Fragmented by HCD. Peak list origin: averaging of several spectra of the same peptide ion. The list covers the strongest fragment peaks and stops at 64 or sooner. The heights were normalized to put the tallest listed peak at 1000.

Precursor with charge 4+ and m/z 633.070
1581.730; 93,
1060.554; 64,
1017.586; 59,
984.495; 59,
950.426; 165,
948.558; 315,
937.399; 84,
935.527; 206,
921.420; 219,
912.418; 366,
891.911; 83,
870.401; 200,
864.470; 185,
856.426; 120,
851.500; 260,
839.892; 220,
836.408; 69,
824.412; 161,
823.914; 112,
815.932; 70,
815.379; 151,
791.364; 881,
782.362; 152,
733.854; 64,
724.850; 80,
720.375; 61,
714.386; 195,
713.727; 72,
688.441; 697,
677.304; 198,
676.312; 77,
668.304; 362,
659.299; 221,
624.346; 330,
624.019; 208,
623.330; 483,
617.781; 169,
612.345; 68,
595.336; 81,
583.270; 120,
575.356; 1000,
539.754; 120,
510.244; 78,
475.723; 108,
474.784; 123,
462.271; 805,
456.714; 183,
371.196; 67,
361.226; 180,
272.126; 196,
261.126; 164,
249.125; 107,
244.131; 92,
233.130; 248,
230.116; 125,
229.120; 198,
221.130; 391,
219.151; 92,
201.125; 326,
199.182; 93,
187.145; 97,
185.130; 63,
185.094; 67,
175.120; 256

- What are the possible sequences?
    SERHLPDDQSSTIDPYLITSVR (confident, 99%)

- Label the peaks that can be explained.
  y1+ 175.120 | int ID-CO 201.125 | int ID 229.120 | int PY-CO 233.130 | int PY 261.126 | y3+ 361.226 | y4+ 462.271 | y8++ 474.784 | b8++ 475.723 | b4+ 510.244 | b9++ 539.754 | y5+ 575.356 | b10++ 583.270 | a5+ 595.336 | b11-H2O++ 617.781 | b5+ 623.330 | b12-H2O++ 668.304 | b12++ 677.304 | y6+ 688.441 | b6+ 720.375 | b13-H2O++ 724.850 | b13++ 733.854 | b14-H2O++ 782.362 | b14++ 791.364 | b15++ 839.892 | y7+ 851.500 | b16-H2O++ 912.418 | b16++ 921.420 | y8+ 948.558 | b14+ 1581.730

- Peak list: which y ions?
  y1, y3, y4, y5, y6, y7 and y8.